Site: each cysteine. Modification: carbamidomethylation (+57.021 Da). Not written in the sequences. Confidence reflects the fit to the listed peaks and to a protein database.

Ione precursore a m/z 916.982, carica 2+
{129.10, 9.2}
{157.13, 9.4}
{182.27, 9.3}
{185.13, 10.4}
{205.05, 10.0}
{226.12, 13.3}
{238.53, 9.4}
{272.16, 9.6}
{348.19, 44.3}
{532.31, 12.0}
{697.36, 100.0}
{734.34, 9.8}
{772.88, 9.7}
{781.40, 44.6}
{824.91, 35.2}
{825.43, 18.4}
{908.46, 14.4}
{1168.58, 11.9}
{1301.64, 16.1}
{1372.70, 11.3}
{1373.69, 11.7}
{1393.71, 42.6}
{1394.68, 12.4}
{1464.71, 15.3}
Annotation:
- y1-H2O+, 129.10
- a2+, 157.13
- b2+, 185.13
- internal-PQ, 226.12
- b3+, 272.16
- y3+, 348.19
- y5+, 532.31
- y12++, 697.36
- internal-PQHEEI, 734.34
- y14-NH3++, 772.88
- y14++, 781.40
- y15++, 824.91
- precursor-NH3++, 908.46
- y10+, 1168.58
- b12+, 1301.64
- b13+, 1372.70
- b13+ iso1, 1373.69
- y12+, 1393.71
Sequences that fit:
* LASPAPQHEEIQALSNK - 90%
Modifications: none
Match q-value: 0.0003
From protein: Glycine--tRNA ligase beta subunit (glyS, Q57EW1)
Location: 302-318
Protein's organism: Brucella abortus
Neutral mass: 1831.949 Da
Residues whose order the peaks leave open: L1-A2, P4-A5, P6-Q7, H8-Q12, S15-K17

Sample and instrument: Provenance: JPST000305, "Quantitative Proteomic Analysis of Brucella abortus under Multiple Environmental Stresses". Sample: Brucella abortus. Experimental condition: strain: 104-M; material: cells. The digestion used trypsin. Spectra were acquired on Q Exactive.